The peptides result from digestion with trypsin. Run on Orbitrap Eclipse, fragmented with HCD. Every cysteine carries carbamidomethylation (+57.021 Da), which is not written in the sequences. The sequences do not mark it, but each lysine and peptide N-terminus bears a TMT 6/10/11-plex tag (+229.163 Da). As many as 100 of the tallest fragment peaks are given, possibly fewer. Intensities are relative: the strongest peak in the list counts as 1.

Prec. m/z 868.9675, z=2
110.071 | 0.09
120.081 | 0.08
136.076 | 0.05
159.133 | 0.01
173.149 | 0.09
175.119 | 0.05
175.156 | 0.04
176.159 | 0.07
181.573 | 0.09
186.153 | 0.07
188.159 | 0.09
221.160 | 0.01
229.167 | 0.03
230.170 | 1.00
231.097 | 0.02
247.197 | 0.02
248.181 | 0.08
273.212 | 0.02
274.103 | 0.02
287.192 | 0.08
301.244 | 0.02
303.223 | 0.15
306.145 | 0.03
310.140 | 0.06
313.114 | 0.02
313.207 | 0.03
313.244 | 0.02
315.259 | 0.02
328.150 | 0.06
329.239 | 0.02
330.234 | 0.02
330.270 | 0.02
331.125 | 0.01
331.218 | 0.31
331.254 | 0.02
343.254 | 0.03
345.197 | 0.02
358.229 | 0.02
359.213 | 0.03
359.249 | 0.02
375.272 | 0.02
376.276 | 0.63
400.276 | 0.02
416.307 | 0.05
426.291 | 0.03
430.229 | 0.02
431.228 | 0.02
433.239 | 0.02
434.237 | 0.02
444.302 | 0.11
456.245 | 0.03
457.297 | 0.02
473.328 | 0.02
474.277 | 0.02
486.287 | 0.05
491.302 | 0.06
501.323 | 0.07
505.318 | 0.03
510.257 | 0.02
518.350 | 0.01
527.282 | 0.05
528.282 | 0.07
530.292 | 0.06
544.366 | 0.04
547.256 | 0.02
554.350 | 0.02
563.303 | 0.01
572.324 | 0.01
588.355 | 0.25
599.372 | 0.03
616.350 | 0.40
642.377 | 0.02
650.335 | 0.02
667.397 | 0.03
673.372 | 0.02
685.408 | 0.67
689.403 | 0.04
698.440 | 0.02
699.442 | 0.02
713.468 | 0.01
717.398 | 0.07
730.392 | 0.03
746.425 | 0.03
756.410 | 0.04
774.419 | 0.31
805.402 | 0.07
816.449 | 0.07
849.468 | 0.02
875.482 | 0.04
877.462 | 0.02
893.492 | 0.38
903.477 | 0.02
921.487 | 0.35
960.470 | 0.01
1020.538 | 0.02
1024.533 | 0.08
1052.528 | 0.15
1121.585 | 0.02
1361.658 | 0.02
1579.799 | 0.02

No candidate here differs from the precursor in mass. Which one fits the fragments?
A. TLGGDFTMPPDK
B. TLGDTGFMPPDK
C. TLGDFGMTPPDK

TLGDTGFMPPDK, choice B. The number of matched b and y ions is 12 for A, 16 for B and 11 for C.

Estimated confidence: confident, 99%
Ions assigned: {"230.170": "intact tag", "685.408": "y4", "376.276": "y1", "616.350": "b4", "893.492": "a7", "921.487": "b7", "774.419": "b6", "331.218": "b1", "588.355": "y3", "1052.528": "b8", "303.223": "a1", "444.302": "b2", "120.081": "F immonium", "1024.533": "a8", "717.398": "b5", "816.449": "y5", "501.323": "b3", "491.302": "y2", "310.140": "int. PPD", "416.307": "a2", "756.410": "b6-H2O", "689.403": "a5", "306.145": "int. TGF", "746.425": "a6", "667.397": "y4-H2O", "426.291": "b2-H2O", "1121.585": "y8", "903.477": "b7-H2O", "359.249": "y1-NH3", "1020.538": "y7", "1361.658": "b11", "473.328": "a3", "274.103": "int. GDT", "474.277": "y2-NH3", "331.125": "int. GDTG"}